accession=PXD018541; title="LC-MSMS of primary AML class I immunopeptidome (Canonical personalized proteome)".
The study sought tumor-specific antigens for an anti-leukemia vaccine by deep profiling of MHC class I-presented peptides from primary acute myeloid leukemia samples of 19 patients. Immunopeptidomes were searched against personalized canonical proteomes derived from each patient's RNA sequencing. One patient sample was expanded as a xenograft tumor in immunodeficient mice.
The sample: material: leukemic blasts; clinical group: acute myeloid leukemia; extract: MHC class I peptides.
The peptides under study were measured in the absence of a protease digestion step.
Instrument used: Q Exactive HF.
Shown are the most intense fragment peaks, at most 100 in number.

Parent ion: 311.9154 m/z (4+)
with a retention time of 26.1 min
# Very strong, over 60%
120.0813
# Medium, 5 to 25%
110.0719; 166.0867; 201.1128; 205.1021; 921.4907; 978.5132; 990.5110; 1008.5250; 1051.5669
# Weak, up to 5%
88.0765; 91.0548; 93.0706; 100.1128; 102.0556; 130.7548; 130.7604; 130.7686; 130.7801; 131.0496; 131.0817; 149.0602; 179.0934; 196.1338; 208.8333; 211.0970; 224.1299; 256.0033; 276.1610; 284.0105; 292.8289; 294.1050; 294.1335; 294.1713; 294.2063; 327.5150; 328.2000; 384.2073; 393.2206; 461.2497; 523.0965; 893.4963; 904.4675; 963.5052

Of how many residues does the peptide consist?
Length: 9 residues.

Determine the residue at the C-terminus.
Phenylalanine, i.e. F.

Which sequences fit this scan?
RRWREHSAF
Assignment confidence: 0.99

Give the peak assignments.
* 102.0556 = E immonium
* 110.0719 = H immonium
* 120.0813 = F immonium
* 166.0867 = y1+
* 328.2000 = b4++
* 384.2073 = b5-NH3++
* 461.2497 = b6++
* 893.4963 = a6+
* 904.4675 = b6-NH3+
* 921.4907 = b6+
* 990.5110 = b7-H2O+
* 1008.5250 = b7+

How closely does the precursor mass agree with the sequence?
+0.2 ppm, based on a calculated m/z of 311.9153.